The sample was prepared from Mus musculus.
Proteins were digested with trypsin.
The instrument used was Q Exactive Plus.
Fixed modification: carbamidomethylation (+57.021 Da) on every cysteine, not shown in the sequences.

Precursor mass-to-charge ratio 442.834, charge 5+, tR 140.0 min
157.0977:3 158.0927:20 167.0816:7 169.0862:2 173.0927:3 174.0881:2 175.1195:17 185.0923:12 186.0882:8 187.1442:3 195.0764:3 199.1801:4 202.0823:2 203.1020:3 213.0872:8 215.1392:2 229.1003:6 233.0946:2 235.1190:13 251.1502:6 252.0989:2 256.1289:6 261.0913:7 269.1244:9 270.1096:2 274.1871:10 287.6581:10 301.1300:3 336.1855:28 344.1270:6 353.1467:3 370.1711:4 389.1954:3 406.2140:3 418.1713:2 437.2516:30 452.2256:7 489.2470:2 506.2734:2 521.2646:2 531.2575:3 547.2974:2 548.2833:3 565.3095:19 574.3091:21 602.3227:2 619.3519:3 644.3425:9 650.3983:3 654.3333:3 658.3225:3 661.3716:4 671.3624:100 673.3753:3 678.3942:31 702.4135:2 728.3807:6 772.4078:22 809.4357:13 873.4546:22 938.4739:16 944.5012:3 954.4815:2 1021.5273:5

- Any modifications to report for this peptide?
  No modification to report.

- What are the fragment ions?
  175.12	y1 +R
274.19	y2 +V
437.25	y3 +Y
574.31	y4 +H
287.66	y4++
671.36	y5 +P
336.19	y5++
772.41	y6 +T
873.45	y7 +T
944.50	y8 +A
202.08	b2 +NS
452.23	b4 +LH
565.31	b5 +L
678.39	b6 +L
809.44	b7 +M
938.47	b8 +E
158.09	y1-NH3
654.33	y5-NH3
521.26	y9-NH3++
547.30	b5-H2O
548.28	b5-NH3
661.37	b6-NH3
174.09	a2
650.40	a6
173.09	internal-AT
185.09	internal-TT-H2O
186.09	internal-NA
187.14	internal-TL-CO
203.10	internal-TT
215.14	internal-TL
233.09	internal-ME-CO
235.12	internal-PH
251.15	internal-LH
261.09	internal-ME
301.13	internal-HY

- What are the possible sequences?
  NSLHLLMETLNATTPHYVR
Assignment confidence: near certain, 99%
Competing matches: none

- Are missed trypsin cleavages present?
  None.